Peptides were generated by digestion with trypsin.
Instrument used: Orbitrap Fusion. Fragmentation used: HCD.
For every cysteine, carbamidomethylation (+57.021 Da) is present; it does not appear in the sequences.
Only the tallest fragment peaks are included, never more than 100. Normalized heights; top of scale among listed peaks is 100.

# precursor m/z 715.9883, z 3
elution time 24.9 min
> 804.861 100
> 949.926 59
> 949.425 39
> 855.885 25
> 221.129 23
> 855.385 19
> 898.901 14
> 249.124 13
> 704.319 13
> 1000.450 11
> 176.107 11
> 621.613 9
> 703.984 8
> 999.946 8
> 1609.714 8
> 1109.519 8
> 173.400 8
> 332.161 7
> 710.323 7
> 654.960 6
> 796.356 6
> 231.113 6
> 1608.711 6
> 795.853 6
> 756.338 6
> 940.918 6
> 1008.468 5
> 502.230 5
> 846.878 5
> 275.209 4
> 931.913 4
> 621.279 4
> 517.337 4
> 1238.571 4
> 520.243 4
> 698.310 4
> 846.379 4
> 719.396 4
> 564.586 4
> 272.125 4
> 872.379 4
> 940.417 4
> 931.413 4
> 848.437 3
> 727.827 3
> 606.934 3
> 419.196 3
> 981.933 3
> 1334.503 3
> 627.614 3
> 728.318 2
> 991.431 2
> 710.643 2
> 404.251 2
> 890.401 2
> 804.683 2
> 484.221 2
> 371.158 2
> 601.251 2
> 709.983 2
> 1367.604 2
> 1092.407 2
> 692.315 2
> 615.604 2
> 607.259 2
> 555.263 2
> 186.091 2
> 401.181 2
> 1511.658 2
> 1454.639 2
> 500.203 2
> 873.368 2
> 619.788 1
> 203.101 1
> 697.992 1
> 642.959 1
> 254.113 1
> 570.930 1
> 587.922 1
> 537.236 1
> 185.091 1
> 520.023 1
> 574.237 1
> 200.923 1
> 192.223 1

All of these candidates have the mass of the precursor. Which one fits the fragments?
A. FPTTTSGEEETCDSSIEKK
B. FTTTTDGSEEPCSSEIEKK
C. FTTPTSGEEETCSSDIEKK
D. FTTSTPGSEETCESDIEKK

FTTSTPGSEETCESDIEKK (D). Ion matches (b and y): 9 for A, 7 for B, 13 for C and 22 for D.

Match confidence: secure, 99%
Labelled peaks: y14++ 804.861, y17++ isotope 949.926, y17++ 949.425, y15++ isotope 855.885, a2+ 221.129, y15++ 855.385, y16++ 898.901, b2+ 249.124, y18++ isotope 1000.450, y18++ 999.946, y14+ isotope 1609.714, y9+ 1109.519, b3-H2O+ 332.161, parent-NH3+++ 710.323, y14-NH3++ 796.356, b2-H2O+ 231.113, y14+ 1608.711, y14-H2O++ 795.853, y13++ 756.338, y17-NH3++ 940.918, y8+ 1008.468, y15-NH3++ 846.878, y2+ 275.209, y4+ 517.337, y10+ 1238.571, b5-H2O+ 520.243, y15-H2O++ 846.379, y6+ 719.396, y17-H2O++ 940.417, y7+ 848.437, y12++ 727.827, b4-H2O+ 419.196, y3+ 404.251, b9-H2O+ 890.401, int PGSE 371.158, int PGSEET 601.251, parent-H2O+++ 709.983, y11+ 1367.604, y9++ 555.263, y13+ 1511.658, y12+ 1454.639, int PGSEE 500.203, y10++ 619.788